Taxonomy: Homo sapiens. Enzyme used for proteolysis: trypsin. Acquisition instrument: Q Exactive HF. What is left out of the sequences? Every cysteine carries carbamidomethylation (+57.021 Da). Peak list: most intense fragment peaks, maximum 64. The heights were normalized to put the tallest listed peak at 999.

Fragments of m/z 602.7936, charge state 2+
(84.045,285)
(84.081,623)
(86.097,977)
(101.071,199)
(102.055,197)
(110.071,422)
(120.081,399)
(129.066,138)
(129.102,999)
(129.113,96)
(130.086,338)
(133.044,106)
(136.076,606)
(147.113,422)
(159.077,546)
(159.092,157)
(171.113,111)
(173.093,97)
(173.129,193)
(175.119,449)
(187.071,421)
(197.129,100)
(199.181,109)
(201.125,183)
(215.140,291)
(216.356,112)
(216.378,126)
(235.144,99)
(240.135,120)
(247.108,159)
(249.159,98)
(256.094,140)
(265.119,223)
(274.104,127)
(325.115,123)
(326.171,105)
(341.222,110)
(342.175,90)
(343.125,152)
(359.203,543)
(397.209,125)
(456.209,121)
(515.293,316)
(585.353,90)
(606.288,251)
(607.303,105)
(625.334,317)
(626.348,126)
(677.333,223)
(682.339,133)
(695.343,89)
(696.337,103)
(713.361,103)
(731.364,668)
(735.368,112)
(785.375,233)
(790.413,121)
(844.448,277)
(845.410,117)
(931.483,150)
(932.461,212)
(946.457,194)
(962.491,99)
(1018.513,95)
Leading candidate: DASSLESGVPSR
Reliability: 99%
Mods: none
Molecular formula: C48H81N15O21
Error: -0.4 ppm
Backbone bonds with an ion: 7 of 11
Organism: Homo sapiens
Precursor neutral mass: 1203.573 Da
Cleavage: one end was not made by the enzyme
Order not shown by the fragments: D1-A2, E6-S7, G8-V9, P10-S11
Annotated peaks: 84.05 (immonium E-18); 86.10 (immonium L/I); 102.06 (immonium E); 129.11 (immonium R); 159.08 (a2); 175.12 (y1); 187.07 (b2); 256.09 (b3-18); 274.10 (b3); 342.18 (y3-17); 343.13 (b4-18); 359.20 (y3); 456.21 (b5-18); 515.29 (y5); 713.36 (y7-18); 731.36 (y7); 844.45 (y8); 931.48 (y9); 1018.51 (y10)